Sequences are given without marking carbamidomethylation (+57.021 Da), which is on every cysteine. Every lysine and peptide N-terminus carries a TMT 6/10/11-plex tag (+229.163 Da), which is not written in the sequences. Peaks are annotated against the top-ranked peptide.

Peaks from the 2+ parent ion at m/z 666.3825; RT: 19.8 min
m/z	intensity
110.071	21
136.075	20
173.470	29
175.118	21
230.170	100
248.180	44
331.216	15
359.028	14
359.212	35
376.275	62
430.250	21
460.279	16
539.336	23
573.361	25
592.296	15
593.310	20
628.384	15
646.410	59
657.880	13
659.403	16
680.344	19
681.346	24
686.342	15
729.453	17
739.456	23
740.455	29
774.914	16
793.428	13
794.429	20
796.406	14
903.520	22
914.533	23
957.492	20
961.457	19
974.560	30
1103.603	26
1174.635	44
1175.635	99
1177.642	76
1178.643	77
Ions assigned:
136.075 → Y immonium
230.170 → intact tag
331.216 → a1
359.212 → b1
376.275 → y1
430.250 → b2
539.336 → y2
593.310 → b3
680.344 → b4
739.456 → y4
793.428 → b5
Best hit: EAYSLYK, 99%
Modified residues: only the fixed ones; Elemental formula: C57[13C]8H100N10[15N]2O17; Bond coverage: 6 of 6; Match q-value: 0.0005; Protein match: Chitin synthase-like protein (CTHT_0049020, G0SB61)

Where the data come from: Derived from Thermochaetoides thermophila. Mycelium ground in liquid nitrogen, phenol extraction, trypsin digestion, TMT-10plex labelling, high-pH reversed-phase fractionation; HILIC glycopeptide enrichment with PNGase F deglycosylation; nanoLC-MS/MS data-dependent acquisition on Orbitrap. Proteins were cut into peptides with trypsin. The instrument in this experiment was Q Exactive Plus; ions were fragmented by HCD.